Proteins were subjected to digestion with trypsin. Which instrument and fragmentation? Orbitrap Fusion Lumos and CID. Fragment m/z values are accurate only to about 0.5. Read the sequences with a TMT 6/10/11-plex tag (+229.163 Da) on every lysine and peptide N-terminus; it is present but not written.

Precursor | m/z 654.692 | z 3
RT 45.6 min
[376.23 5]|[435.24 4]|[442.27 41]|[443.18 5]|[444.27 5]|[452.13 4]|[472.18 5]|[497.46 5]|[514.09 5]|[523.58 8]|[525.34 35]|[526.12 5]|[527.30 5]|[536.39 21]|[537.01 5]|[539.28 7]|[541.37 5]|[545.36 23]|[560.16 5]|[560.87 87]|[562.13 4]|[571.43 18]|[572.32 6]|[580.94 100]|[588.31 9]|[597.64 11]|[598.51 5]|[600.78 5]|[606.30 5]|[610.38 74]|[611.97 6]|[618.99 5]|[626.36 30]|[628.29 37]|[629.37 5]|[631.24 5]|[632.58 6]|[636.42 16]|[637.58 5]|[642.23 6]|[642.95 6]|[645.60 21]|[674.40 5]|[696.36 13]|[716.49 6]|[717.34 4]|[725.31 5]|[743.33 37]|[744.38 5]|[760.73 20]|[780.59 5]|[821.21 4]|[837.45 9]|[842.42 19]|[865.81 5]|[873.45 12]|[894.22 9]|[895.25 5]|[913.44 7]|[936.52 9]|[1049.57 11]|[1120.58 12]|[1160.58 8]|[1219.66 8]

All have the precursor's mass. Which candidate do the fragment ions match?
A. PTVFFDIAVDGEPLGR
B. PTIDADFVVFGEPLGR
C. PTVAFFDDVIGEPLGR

The answer is A, PTVFFDIAVDGEPLGR. In terms of matched b and y ions, the counts are 14 for A, 7 for B and 5 for C.

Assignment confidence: 0.99
Peak identities: [(442.27, "y4"), (443.18, "y4 M+1"), (525.34, "b7(2+)"), (527.30, "b3"), (560.87, "b8(2+)"), (571.43, "y11(2+) or y5"), (610.38, "b9(2+)"), (628.29, "y6"), (629.37, "y6 M+1"), (674.40, "b4"), (696.36, "b11(2+)"), (725.31, "y7-H2O"), (743.33, "y7"), (744.38, "y7 M+1"), (760.73, "b12(2+)"), (842.42, "y8"), (894.22, "b15(2+)"), (913.44, "y9"), (936.52, "b6"), (1049.57, "b7"), (1120.58, "b8"), (1219.66, "b9")]